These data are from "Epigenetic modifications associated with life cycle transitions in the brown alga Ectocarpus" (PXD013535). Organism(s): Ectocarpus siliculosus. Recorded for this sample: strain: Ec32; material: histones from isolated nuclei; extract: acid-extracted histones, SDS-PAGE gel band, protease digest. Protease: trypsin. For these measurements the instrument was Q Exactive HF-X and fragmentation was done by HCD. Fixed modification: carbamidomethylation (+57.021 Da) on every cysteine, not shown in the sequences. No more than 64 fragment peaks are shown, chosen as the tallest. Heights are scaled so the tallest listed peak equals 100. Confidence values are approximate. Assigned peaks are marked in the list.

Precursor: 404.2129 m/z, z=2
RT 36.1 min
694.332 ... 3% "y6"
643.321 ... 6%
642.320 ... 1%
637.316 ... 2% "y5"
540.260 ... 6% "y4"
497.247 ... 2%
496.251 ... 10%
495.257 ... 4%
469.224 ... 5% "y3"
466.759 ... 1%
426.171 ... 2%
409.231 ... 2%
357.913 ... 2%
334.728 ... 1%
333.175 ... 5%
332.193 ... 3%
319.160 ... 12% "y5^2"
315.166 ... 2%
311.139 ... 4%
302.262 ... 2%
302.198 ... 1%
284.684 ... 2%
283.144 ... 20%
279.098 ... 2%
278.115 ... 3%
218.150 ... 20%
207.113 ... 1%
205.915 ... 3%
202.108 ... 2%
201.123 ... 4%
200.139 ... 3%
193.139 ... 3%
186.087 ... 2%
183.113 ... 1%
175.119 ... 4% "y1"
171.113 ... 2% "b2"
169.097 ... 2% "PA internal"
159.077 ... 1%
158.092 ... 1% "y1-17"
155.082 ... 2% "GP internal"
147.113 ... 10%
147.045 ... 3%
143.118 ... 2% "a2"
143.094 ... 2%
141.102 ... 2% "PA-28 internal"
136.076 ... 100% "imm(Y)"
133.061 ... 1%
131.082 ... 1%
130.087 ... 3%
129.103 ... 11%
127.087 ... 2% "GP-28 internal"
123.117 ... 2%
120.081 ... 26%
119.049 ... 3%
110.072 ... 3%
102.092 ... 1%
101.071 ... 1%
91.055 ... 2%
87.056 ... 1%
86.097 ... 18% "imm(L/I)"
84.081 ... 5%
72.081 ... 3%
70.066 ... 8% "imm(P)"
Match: LGPAMYR, secure
Modifications: none; Calculated mass: 806.4109 Da; Matched intensity: 47%; Organism: Ectocarpus siliculosus